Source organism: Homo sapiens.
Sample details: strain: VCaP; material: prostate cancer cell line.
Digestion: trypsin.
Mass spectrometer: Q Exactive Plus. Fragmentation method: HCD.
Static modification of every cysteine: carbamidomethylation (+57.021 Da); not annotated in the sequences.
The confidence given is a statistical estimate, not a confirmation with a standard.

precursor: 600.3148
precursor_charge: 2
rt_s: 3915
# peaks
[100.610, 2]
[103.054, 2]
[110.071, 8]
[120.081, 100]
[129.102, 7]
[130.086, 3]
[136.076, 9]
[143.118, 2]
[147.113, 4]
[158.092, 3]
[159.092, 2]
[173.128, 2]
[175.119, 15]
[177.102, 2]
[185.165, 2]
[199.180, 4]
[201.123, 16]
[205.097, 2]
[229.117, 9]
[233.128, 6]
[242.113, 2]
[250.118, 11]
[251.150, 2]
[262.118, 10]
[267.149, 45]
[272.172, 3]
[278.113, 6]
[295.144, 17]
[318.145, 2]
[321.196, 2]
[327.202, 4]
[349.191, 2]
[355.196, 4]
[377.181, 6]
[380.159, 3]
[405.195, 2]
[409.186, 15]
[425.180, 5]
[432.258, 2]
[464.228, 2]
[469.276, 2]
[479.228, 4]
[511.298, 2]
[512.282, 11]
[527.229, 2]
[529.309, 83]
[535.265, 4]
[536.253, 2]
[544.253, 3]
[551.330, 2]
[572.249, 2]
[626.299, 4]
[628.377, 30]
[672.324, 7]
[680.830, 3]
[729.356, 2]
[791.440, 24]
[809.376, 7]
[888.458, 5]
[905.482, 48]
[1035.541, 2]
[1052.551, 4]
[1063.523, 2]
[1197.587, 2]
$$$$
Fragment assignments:
immonium F 120.081
y5 529.309
y8 905.482
a2 267.149
y6 628.377
y7 791.440
b2 295.144
y1 175.119
b3 409.186
y5-17 512.282
internal NY-28 250.118
internal FN 262.118
immonium Y 136.076
internal NY 278.113
internal NYV 377.181
y8-17 888.458
internal FNY 425.180
y9 1052.551
internal PSGI 355.196
a4 544.253
y1-17 158.092
y5-18 511.298
internal PSG 242.113
y4 432.258
b4 572.249
Best match: FFNYVPSGIR (confident)
Elemental formula: C58H82N14O14
Calculated monoisotopic mass: 1198.6135 Da
Mass error: +1.3 ppm
Bonds covered: 7 of 9
Precursor neutral mass: 1198.615 Da
Residues whose order the peaks leave open: S7-I9
Another precursor seems to contribute: DLLPYGFAIHHAGMTR [z=3] - b2 229.117, y4 464.228, y5 535.265, y6 672.324, y11 1197.587